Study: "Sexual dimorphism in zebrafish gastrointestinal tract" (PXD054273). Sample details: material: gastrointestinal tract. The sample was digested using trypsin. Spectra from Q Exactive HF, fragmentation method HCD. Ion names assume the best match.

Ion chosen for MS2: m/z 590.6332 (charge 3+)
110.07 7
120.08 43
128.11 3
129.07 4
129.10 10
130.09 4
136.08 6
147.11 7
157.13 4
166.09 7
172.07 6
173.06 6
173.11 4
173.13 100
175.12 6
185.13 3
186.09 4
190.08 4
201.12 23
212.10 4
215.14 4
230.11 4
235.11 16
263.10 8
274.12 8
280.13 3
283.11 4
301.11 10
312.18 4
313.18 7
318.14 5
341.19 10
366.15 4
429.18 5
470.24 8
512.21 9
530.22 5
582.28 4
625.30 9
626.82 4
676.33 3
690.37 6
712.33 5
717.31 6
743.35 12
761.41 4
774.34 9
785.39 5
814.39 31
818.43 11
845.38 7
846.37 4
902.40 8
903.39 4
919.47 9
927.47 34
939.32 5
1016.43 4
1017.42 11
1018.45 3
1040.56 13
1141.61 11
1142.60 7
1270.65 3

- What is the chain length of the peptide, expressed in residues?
  The peptide has 16 residues.

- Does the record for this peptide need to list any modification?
  Affirmative: carbamidomethylation on C11.

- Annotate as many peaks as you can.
  m/z 147.11: y1 +K
m/z 341.19: y3 +GH
m/z 470.24: y4 +E
m/z 743.35: y6 +C[Carbamidomethyl]I
m/z 814.39: y7 +A
m/z 927.47: y8 +I
m/z 1040.56: y9 +I
m/z 1141.61: y10 +T
m/z 785.39: y14^2+
m/z 201.12: b2 +TV
m/z 129.10: y1-H2O
m/z 130.09: y1-NH3
m/z 626.82: y11-NH3^2+
m/z 690.37: y12-H2O^2+
m/z 712.33: b7-H2O
m/z 173.13: a2
m/z 157.13: internal IA-CO
m/z 173.06: internal DG
m/z 185.13: internal IA
m/z 186.09: internal GQ
m/z 212.10: internal QT-H2O
m/z 215.14: internal TI
m/z 230.11: internal QT
m/z 274.12: internal C[Carbamidomethyl]I
m/z 301.11: internal DGQ
m/z 110.07: immonium H

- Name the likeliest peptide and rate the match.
  TVDGQQTIIAC[Carbamidomethyl]IEGHK (confident, 99%)